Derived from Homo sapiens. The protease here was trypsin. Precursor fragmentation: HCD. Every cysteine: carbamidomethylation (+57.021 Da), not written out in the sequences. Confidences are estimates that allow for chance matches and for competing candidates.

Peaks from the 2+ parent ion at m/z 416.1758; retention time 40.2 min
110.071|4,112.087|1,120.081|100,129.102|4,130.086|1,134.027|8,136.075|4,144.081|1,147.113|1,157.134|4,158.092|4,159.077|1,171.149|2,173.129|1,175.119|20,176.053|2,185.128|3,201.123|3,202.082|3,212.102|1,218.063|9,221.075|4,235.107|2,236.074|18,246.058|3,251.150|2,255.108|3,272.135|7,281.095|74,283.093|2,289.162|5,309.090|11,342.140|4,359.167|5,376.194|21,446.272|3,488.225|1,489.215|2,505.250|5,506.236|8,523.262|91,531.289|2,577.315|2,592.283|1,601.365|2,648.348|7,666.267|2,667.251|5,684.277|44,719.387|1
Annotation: 175.119 [y1]; 289.162 [y2]; 376.194 [y3]; 523.262 [y4]; 158.092 [y1-NH3]; 272.135 [y2-NH3]; 359.167 [y3-NH3]; 505.250 [y4-H2O]; 506.236 [y4-NH3]; 666.267 [y5-NH3]; 202.082 [int(SN)]; 235.107 [int(FS)]; 112.087 [imm(R-NH3)]; 120.081 [imm(F)]
Matches:
#1 FCFSNR selected as M+1 - 0.75
Measured neutral mass: 830.337 Da (M+1 peak)